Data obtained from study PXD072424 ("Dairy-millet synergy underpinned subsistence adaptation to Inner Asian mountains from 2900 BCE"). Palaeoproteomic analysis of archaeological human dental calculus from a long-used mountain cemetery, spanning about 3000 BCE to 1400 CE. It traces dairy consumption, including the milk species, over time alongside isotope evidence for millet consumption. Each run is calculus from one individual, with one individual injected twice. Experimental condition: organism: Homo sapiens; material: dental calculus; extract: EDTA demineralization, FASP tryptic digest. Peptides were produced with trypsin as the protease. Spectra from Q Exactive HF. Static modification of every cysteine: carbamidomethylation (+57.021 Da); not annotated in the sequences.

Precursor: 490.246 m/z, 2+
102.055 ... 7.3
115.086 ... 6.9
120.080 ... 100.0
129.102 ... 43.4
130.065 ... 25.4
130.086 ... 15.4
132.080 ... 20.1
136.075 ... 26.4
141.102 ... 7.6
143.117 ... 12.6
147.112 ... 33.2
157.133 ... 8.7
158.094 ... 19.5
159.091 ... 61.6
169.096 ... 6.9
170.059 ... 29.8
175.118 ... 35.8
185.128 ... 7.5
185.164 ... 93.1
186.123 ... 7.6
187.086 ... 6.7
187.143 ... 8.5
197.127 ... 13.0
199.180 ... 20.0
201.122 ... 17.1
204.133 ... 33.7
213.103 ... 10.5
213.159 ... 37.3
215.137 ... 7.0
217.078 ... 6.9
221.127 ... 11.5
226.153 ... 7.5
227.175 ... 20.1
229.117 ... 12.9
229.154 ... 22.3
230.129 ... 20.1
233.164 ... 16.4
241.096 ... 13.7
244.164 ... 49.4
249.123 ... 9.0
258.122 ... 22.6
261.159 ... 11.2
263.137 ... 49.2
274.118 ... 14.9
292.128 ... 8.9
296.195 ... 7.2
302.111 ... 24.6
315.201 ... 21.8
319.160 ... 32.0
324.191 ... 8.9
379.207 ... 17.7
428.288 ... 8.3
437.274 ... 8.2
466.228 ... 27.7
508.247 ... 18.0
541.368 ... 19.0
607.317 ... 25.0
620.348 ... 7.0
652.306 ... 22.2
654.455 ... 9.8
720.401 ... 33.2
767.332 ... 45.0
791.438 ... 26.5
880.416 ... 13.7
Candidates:
1. VLDWFDGK - almost certain, 99%
Modified residues: none
Molecular formula: C47H66N10O13
Explained intensity: 41%
Precursor neutral mass: 978.477 Da
Residues whose order the peaks leave open: none
Matched peaks:
immonium F 120.080
a2 185.164
immonium W 159.091
y6 767.332
y1-H2O 129.102
b2 213.159
y2 204.133
y1 147.112
y3 319.160
y4 466.228
y5 652.306
y1-NH3 130.086
y7 880.416
y2-H2O 186.123